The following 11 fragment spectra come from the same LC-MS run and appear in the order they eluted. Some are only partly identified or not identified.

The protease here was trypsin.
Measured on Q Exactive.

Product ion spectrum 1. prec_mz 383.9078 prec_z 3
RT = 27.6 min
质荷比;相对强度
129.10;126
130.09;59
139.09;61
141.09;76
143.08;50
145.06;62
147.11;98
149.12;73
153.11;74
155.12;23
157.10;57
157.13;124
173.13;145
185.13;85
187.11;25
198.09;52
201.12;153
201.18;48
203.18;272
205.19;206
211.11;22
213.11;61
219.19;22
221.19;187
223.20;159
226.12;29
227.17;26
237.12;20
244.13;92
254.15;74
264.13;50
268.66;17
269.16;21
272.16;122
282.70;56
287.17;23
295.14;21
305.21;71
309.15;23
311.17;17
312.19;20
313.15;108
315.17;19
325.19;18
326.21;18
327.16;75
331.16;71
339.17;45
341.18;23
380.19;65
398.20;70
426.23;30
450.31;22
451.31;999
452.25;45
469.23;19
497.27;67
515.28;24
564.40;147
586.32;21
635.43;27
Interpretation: SGVSLAALK[+304.2054] (confidence 0.99)
Peak assignments: 451.31 y1+, 564.40 y2+, 282.70 y2++, 635.43 y3+, 145.06 b2+, 244.13 b3+, 331.16 b4+, 515.28 b6+, 586.32 b7+, 226.12 b3-H2O+, 313.15 b4-H2O+, 426.23 b5-H2O+, 497.27 b6-H2O+, 254.15 int SLA-H2O, 272.16 int SLA

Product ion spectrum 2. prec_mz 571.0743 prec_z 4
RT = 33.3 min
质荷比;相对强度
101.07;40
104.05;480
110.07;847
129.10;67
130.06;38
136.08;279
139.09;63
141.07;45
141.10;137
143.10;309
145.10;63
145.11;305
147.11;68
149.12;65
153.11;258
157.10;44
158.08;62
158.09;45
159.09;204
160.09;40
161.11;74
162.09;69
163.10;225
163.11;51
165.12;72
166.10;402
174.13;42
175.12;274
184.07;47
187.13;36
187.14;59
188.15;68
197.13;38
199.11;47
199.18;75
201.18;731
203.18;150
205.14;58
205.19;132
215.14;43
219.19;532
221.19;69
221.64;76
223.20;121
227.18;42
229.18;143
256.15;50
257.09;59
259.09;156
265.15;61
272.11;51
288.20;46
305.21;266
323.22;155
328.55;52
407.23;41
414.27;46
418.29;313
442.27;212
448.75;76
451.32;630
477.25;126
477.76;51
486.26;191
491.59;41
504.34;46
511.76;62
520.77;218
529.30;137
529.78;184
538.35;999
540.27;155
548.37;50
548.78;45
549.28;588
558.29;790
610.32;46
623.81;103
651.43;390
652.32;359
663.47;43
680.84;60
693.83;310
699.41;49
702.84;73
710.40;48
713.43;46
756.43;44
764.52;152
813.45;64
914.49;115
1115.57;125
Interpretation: [+304.2054]-HSLGGGTGSGMGTLLISK[+304.2054] (confidence 0.65); [+304.2054]-HSLGGGTGSGMGTLLLSK[+304.2054] (confidence 0.30)
The sequence fits with Ile and with Leu.
Peak assignments (best match): 451.32 y1+, 538.35 y2+, 651.43 y3+, 764.52 y4+, 442.27 b1+, 221.64 b1++, 529.30 b2+, 265.15 b2++, 699.41 b4+, 756.43 b5+, 813.45 b6+, 407.23 b6++, 914.49 b7+, 486.26 b8++, 529.78 b9++, 1115.57 b10+, 558.29 b10++, 623.81 b11++, 652.32 b12++, 702.84 b13++, 256.15 b2-H2O++, 448.75 b7-H2O++, 477.25 b8-H2O++, 520.77 b9-H2O++, 549.28 b10-H2O++, 693.83 b13-H2O++, 414.27 a1+, 187.14 int TL-CO, 197.13 int TL-H2O, 199.18 int LL-CO, 215.14 int TL, 227.18 int LL, 104.05 M immonium, 110.07 H immonium, 305.21 whole tag

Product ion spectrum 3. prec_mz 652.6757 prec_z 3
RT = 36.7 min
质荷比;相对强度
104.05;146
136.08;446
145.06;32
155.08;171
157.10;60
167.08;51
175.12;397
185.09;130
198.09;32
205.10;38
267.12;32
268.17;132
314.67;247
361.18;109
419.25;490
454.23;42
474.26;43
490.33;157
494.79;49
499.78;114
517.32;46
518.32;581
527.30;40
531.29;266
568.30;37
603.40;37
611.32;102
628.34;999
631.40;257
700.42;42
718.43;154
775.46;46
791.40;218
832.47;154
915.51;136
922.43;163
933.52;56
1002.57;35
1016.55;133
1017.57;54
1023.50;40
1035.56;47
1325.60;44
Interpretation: [+304.2054]-NVLSGGTTMYPGIADR (confidence 0.99)
Cleavage: one end was not made by the enzyme
Peak assignments: 175.12 y1+, 361.18 y3+, 474.26 y4+, 531.29 y5+, 628.34 y6+, 314.67 y6++, 791.40 y7+, 922.43 y8+, 1023.50 y9+, 1325.60 y13+, 419.25 b1+, 518.32 b2+, 631.40 b3+, 718.43 b4+, 775.46 b5+, 832.47 b6+, 933.52 b7+, 611.32 y6-NH3+, 700.42 b4-H2O+, 915.51 b7-H2O+, 1016.55 b8-H2O+, 1017.57 b8-NH3+, 490.33 a2+, 603.40 a3+, 145.06 int SG, 155.08 int PG, 268.17 int PGI, 454.23 int PGIAD, 104.05 M immonium, 136.08 Y immonium

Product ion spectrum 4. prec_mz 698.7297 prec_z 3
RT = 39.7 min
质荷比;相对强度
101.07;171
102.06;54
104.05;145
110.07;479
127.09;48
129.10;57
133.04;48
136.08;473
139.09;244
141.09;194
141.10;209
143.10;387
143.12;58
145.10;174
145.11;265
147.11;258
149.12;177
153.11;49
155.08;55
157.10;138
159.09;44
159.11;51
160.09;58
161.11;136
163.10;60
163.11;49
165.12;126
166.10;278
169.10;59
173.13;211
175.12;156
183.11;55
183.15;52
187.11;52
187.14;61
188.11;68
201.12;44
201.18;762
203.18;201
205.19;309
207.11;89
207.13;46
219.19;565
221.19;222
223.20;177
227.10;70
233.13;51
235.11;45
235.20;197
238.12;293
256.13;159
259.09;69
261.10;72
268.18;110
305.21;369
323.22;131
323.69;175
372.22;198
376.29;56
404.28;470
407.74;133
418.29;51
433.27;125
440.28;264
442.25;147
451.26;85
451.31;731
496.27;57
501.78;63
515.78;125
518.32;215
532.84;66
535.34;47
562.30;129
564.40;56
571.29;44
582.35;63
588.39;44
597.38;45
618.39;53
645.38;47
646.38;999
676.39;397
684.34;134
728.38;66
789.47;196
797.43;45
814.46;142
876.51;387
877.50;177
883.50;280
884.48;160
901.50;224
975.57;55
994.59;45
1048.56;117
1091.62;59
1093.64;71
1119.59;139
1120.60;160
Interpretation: [+304.2054]-VNQPASFAVSLN[-17.0265]GAK[+304.2054] (confidence 0.70); anything else (confidence 0.30)
Peak assignments: 451.31 y1+, 676.39 y4+, 789.47 y5+, 876.51 y6+, 975.57 y7+, 404.28 b1+, 518.32 b2+, 646.38 b3+, 814.46 b5+, 901.50 b6+, 1048.56 b7+, 1119.59 b8+, 797.43 b5-NH3+, 883.50 b6-H2O+, 884.48 b6-NH3+, 376.29 a1+, 618.39 a3+, 238.12 int PAS-H2O, 256.13 int PAS, 101.07 Q immonium, 305.21 whole tag, 1120.60 b8+ isotope

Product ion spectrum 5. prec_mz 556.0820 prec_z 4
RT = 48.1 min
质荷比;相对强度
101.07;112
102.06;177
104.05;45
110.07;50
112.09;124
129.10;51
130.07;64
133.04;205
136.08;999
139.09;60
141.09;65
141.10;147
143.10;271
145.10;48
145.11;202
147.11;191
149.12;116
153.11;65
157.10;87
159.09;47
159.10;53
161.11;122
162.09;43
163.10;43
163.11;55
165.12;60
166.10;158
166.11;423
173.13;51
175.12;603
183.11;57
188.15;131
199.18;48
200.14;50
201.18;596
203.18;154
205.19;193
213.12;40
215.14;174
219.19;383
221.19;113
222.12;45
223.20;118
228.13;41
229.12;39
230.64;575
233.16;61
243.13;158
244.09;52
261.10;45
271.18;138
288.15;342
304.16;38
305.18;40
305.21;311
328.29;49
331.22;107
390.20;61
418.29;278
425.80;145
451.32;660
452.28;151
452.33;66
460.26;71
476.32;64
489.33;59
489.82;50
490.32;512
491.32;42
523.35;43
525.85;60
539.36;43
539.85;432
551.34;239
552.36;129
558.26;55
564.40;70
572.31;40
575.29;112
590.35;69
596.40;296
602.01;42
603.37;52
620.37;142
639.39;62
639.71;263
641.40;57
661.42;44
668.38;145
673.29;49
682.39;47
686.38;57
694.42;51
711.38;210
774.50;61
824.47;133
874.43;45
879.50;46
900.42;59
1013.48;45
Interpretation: unknown

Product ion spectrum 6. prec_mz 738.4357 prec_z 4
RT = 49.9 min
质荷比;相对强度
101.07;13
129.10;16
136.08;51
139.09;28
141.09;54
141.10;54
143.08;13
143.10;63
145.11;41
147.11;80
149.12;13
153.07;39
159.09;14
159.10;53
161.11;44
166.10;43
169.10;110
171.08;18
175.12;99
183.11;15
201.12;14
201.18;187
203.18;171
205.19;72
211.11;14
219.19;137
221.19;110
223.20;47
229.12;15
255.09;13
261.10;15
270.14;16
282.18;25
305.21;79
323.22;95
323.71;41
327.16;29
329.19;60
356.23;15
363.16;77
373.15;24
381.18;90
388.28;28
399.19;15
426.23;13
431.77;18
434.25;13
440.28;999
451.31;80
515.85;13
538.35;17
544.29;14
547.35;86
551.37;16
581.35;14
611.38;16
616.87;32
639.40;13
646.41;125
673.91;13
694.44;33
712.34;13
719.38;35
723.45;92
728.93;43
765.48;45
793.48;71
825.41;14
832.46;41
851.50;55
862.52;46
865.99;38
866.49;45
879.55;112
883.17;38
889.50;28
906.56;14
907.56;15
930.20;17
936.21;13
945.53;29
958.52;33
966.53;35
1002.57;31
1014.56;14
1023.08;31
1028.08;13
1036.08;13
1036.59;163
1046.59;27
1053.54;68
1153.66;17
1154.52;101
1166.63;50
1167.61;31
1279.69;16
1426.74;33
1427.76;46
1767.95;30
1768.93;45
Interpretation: K[+304.2054]NVFIIGATNRPDIIDPAILRPGR (confidence 0.85); [+304.2054]-KNVFIIGATNRPDIIDPAILRPGR (confidence 0.05)
The doubt is over which residue is modified.
Peak assignments (best match): 175.12 y1+, 329.19 y3+, 356.23 y6++, 879.55 y8+, 440.28 y8++, 966.53 y18++, 1023.08 y19++, 547.35 b2+, 646.41 b3+, 323.71 b3++, 793.48 b4+, 906.56 b5+, 865.99 b13++, 1036.59 b16++, 581.35 y5-NH3+, 694.44 y6-NH3+, 765.48 y7-NH3+, 862.52 y8-NH3+, 431.77 y8-NH3++, 1014.56 y19-NH3++, 1028.08 b16-NH3++, 282.18 int PAI, 551.37 int PAILR, 305.21 whole tag, 866.49 b13++ isotope, 907.56 b5+ isotope

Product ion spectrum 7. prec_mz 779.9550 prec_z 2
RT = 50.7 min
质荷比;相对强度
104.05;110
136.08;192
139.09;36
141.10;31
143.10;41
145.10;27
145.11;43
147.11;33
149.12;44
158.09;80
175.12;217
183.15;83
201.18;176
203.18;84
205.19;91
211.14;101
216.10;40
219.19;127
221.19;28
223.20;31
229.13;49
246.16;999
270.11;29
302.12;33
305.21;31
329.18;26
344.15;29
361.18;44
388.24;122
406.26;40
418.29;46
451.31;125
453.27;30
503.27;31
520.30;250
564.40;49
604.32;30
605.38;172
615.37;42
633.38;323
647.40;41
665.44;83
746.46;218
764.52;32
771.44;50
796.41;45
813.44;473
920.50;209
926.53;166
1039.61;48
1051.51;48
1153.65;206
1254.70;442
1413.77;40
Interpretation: [+304.2054]-TNIIPVIE[+14.0157]DAR (confidence 0.85); anything else (confidence 0.15)
Peak assignments: 175.12 y1+, 246.16 y2+, 361.18 y3+, 813.44 y7+, 926.53 y8+, 1039.61 y9+, 1153.65 y10+, 406.26 b1+, 520.30 b2+, 633.38 b3+, 746.46 b4+, 158.09 y1-NH3+, 229.13 y2-NH3+, 344.15 y3-NH3+, 796.41 y7-NH3+, 503.27 b2-NH3+, 615.37 b3-H2O+, 605.38 a3+, 771.44 p-NH3++, 183.15 int IP-CO, 211.14 int IP, 453.27 int PVIE[+14.0157]

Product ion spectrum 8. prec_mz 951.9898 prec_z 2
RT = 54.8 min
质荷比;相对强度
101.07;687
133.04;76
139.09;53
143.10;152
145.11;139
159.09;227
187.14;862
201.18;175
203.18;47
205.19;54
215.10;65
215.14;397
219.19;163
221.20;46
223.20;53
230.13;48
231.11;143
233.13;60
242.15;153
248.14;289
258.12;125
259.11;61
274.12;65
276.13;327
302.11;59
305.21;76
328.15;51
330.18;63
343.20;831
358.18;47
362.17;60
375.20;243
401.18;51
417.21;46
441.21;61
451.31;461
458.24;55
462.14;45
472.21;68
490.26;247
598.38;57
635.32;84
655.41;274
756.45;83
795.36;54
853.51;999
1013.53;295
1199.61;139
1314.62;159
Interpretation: TIQFVDWC[+57.0215]PTGFK[+304.2054] (confidence 0.99)
Peak assignments: 451.31 y1+, 598.38 y2+, 655.41 y3+, 756.45 y4+, 853.51 y5+, 1013.53 y6+, 1199.61 y7+, 215.14 b2+, 343.20 b3+, 490.26 b4+, 187.14 a2+, 215.10 int VD, 242.15 int IQ, 248.14 int QF-CO, 274.12 int DW-CO, 276.13 int QF, 302.11 int DW, 362.17 int FVD, 375.20 int QFV, 401.18 int VDW, 101.07 Q immonium, 133.04 C(cam) immonium, 159.09 W immonium, 305.21 whole tag

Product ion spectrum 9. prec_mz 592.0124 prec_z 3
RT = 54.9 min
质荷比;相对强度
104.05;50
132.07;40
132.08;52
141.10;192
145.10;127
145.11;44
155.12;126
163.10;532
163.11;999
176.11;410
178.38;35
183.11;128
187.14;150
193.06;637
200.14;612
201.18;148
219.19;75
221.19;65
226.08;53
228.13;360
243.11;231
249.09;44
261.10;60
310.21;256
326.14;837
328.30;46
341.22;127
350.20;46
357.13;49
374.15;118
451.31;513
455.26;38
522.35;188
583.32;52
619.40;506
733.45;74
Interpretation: NLINQMLTINPAK[+304.2054] (confidence 0.99)
Peak assignments: 451.31 y1+, 522.35 y2+, 619.40 y3+, 310.21 y3++, 733.45 y4+, 228.13 b2+, 341.22 b3+, 455.26 b4+, 583.32 b5+, 200.14 a2+, 374.15 int NQM, 104.05 M immonium

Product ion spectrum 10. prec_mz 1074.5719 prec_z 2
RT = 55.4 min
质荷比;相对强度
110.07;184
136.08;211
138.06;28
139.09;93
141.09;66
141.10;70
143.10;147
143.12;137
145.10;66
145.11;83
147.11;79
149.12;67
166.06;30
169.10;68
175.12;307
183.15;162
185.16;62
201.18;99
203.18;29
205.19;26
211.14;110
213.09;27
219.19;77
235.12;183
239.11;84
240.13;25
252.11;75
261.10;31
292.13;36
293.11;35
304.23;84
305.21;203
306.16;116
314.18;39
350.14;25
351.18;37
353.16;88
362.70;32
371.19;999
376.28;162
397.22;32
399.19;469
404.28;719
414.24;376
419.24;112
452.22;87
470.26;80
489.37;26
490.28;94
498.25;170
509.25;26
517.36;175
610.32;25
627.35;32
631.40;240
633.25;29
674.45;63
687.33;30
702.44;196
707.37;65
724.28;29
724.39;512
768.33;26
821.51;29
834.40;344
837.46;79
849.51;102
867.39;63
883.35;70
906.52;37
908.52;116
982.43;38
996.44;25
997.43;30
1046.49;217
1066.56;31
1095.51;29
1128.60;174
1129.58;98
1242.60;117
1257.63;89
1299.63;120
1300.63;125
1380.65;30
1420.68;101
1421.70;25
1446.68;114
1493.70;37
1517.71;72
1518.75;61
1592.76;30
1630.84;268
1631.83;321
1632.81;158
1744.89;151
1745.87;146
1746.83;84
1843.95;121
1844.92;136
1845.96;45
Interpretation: [+304.2054]-NVPIYEGYALPHAIMR (confidence 0.85); [+304.2054]-VNPIYEGYALPHAIMR (confidence 0.05)
The peaks leave doubt about the order of one residue pair.
Cleavage: one end was not made by the enzyme
Peak assignments (best match): 175.12 y1+, 306.16 y2+, 419.24 y3+, 490.28 y4+, 627.35 y5+, 724.39 y6+, 837.46 y7+, 908.52 y8+, 1128.60 y10+, 1257.63 y11+, 1420.68 y12+, 1630.84 y14+, 610.32 y5-NH3+, 707.37 y6-NH3+, 292.13 int GYA, 350.14 int YEG, 110.07 H immonium, 136.08 Y immonium

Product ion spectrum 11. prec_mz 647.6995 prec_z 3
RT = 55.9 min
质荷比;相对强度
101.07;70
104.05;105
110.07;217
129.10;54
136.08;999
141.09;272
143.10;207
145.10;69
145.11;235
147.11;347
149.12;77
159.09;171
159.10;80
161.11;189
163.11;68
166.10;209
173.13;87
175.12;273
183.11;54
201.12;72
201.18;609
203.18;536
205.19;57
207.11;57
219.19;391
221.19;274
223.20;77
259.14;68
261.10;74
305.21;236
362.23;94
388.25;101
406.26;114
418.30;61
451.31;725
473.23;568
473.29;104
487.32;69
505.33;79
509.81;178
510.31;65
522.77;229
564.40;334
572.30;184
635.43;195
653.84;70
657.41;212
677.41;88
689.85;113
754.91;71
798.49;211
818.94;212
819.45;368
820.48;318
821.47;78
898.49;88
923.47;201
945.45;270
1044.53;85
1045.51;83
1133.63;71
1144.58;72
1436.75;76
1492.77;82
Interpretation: [+304.2054]-TVTAMDVVYALK[+304.2054] + a sodium ion in place of a proton (+21.982 Da) (site open) (confidence 0.90)
Peak assignments: 451.31 y1+, 564.40 y2+, 635.43 y3+, 798.49 y4+, 1133.63 y7+, 1436.75 y10+, 406.26 b1+, 505.33 b2+, 677.41 b4+, 945.45 b6+, 1044.53 b7+, 487.32 b2-H2O+, 104.05 M immonium, 136.08 Y immonium, 305.21 whole tag